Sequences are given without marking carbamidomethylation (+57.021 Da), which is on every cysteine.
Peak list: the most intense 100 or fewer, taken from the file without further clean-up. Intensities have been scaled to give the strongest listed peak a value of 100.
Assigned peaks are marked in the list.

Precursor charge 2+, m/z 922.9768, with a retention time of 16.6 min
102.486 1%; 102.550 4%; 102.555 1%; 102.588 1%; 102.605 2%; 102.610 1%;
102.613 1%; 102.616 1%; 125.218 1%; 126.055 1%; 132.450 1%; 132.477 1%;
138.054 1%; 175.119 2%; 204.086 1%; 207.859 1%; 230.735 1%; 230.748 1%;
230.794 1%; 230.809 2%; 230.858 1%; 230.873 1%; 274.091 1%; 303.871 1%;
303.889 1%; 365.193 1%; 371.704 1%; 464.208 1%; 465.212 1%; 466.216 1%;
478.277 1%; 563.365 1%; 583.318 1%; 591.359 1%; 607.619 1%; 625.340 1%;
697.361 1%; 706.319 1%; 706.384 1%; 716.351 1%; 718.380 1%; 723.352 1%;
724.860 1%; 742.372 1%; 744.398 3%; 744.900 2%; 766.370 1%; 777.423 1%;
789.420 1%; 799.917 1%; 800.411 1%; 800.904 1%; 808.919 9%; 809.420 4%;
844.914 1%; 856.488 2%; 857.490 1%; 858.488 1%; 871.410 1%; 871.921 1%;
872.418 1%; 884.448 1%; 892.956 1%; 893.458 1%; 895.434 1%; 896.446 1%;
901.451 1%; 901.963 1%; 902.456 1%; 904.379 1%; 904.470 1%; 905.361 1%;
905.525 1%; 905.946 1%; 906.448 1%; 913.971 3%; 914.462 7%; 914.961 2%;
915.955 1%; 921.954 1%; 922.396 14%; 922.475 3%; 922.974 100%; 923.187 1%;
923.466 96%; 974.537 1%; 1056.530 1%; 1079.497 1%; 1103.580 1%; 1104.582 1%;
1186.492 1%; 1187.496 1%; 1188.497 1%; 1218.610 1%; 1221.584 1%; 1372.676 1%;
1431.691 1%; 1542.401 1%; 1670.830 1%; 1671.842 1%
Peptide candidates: no confident match

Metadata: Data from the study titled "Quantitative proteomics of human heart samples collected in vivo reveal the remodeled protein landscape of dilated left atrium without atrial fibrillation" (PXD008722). The sample was obtained from Homo sapiens. Experimental condition: material: right atrium biopsy; clinical group: mitral valve regurgitation; fraction: 2. The sample was digested using trypsin. Measured on Q Exactive (HCD).